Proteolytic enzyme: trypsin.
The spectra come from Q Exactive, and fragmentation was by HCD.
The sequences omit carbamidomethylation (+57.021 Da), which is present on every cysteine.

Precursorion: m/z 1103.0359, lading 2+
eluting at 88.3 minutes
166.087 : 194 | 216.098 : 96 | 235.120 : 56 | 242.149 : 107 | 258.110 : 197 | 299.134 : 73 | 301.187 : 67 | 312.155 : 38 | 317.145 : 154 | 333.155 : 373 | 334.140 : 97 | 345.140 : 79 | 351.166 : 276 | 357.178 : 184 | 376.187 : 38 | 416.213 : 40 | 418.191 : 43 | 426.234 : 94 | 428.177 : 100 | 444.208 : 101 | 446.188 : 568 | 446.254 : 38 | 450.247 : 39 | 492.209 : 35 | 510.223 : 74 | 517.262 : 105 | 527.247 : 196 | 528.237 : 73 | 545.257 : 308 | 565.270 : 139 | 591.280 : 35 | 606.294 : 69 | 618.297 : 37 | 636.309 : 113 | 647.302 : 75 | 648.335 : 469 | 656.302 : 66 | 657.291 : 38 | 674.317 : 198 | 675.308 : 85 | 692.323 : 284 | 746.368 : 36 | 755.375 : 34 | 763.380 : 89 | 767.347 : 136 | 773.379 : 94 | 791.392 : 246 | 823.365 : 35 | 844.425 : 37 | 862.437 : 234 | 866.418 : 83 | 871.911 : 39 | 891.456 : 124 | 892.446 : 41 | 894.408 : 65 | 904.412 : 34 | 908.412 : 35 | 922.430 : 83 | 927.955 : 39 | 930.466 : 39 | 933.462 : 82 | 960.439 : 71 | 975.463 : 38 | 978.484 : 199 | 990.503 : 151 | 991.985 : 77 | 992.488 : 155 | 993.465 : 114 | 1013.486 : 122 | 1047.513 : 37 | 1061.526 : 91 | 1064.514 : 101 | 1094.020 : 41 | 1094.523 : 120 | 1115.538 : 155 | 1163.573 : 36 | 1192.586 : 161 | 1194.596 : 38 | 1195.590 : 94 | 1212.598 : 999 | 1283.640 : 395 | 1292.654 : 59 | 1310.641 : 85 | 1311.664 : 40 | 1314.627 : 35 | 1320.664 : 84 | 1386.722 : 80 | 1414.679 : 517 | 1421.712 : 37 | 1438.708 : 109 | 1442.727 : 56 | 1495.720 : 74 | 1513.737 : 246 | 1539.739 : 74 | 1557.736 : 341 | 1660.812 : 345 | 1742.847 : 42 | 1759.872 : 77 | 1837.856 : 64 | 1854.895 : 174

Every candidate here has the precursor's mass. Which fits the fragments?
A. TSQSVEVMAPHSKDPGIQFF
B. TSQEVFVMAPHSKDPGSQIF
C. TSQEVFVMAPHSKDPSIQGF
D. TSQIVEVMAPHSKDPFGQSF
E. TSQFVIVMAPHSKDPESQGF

The answer is C, TSQEVFVMAPHSKDPSIQGF.

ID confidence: 99%
Assigned peaks:
m/z 166.087: y1
m/z 351.166: y3
m/z 648.335: y6
m/z 891.456: y8
m/z 978.484: y9
m/z 1115.538: y10
m/z 1212.598: y11
m/z 1283.640: y12
m/z 1414.679: y13
m/z 1513.737: y14
m/z 1660.812: y15
m/z 1759.872: y16
m/z 317.145: b3
m/z 446.188: b4
m/z 545.257: b5
m/z 692.323: b6
m/z 791.392: b7
m/z 922.430: b8
m/z 993.465: b9
m/z 1314.627: b12
m/z 1557.736: b14
m/z 1854.895: b17
m/z 927.955: b17++
m/z 991.985: b18++
m/z 333.155: y3-H2O
m/z 334.140: y3-NH3
m/z 1194.596: y11-H2O
m/z 1495.720: y14-H2O
m/z 1742.847: y16-NH3
m/z 299.134: b3-H2O
m/z 428.177: b4-H2O
m/z 527.247: b5-H2O
m/z 674.317: b6-H2O
m/z 773.379: b7-H2O
m/z 904.412: b8-H2O
m/z 975.463: b9-H2O
m/z 1539.739: b14-H2O
m/z 418.191: a4
m/z 517.262: a5
m/z 1094.020: precursor-H2O++
m/z 1094.523: precursor-NH3++
m/z 216.098: internal SQ
m/z 235.120: internal PH
m/z 242.149: internal IQ
m/z 258.110: internal QE
m/z 345.140: internal SQE
m/z 357.178: internal QEV
m/z 376.187: internal EVF
m/z 426.234: internal PSIQ
m/z 444.208: internal SQEV
m/z 450.247: internal PHSK
m/z 565.270: internal PHSKD
m/z 992.488: b18++ isotope